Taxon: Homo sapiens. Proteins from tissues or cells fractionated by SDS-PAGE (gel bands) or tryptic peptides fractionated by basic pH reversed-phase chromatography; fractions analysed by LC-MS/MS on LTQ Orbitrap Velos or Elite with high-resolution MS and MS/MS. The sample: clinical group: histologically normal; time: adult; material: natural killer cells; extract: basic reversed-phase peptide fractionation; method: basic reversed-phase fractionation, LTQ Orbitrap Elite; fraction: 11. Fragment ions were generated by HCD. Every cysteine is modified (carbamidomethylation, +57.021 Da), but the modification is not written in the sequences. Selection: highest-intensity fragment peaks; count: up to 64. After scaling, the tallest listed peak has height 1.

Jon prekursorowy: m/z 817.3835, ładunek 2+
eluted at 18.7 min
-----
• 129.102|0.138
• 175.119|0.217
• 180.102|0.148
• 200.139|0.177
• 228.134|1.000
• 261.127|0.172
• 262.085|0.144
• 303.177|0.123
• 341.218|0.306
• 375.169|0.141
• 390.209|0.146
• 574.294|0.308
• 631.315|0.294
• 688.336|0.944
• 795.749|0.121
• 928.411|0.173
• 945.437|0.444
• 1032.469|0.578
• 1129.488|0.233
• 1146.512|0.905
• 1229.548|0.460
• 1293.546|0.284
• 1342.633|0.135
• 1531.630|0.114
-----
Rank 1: LNIM[Oxidation]NSQEGGPSSQR (almost certain, 99%)
Chemical formula: C64H108N22O26S
Calculated monoisotopic mass: 1632.7526 Da
Precursor mass error: -0.1 ppm
Share of listed intensity explained: 93%
Precursor neutral mass: 1632.752 Da
Order taken from the database: L1-N2, Q7-E8, P11-S12
Fragment ions:
228.134	b2
688.336	y7
1146.512	y11
1032.469	y10
1229.548	y12-CH4SO
945.437	y9
574.294	y5
341.218	b3
631.315	y6
1293.546	y12
1129.488	y11-NH3
175.119	y1
200.139	a2
928.411	b8-H2O
261.127	internal IM[Oxidation]
390.209	y3
262.085	internal M[Oxidation]N
375.169	internal NIM[Oxidation]
1342.633	y13-CH4SO
303.177	y2